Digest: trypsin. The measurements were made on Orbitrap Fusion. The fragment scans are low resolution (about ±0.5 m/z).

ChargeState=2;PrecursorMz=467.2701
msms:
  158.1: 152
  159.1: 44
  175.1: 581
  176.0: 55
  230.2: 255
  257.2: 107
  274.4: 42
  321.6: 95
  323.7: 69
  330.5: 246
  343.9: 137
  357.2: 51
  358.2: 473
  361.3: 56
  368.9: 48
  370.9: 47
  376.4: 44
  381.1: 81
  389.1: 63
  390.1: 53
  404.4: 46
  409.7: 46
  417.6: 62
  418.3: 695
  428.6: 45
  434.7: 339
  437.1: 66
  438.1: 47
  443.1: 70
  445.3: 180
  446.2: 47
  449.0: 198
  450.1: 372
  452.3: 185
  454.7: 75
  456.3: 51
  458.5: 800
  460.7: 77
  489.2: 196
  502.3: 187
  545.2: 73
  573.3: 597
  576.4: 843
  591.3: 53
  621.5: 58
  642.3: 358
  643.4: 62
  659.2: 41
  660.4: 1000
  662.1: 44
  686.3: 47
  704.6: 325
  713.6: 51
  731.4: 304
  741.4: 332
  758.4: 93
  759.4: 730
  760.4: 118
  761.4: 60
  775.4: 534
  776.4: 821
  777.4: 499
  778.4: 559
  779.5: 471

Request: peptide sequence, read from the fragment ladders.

The neutral mass is 932.526 Da for the 2+ precursor at m/z 467.2701.

In the y series, reading runs from the C-terminus and begins at water plus a proton (19.018):
y1 175.1: +156.1 = R
y(n) 361.3: +186.2 = a gap, perhaps W, or A + D, or E + G, or S + V
y(n) 489.2: +127.9 = a gap, perhaps Q, or A + G
y(n) 576.4: +87.2 = S
Step from the last y ion to MH+: 357.1 = Q with the terminal +229.16

b series | from N-terminus | start H+ (1.007):
b1 358.2: +357.2 = Q with the terminal +229.16
b2 445.3: +87.1 = S
b3 502.3: +57.0 = G
b4 573.3: +71.0 = A
b5 660.4: +87.1 = S
b6 759.4: +99.0 = V
From the last b ion to the whole peptide (MH+, less water): 156.1 = R

The peptide matched here is (+229.16)-QSGASVR; its mass is calculated as 932.524 Da.

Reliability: 0.98
Matched peaks:
660.4,b5
576.4,y6
458.5,p-H2O++
759.4,b6
573.3,b4
175.1,y1
358.2,b1
642.3,b5-H2O
741.4,b6-H2O
489.2,y5
502.3,b3
445.3,b2
158.1,y1-NH3
760.4,b6 isotope
257.2,y2-NH3
361.3,y3
446.2,b2 isotope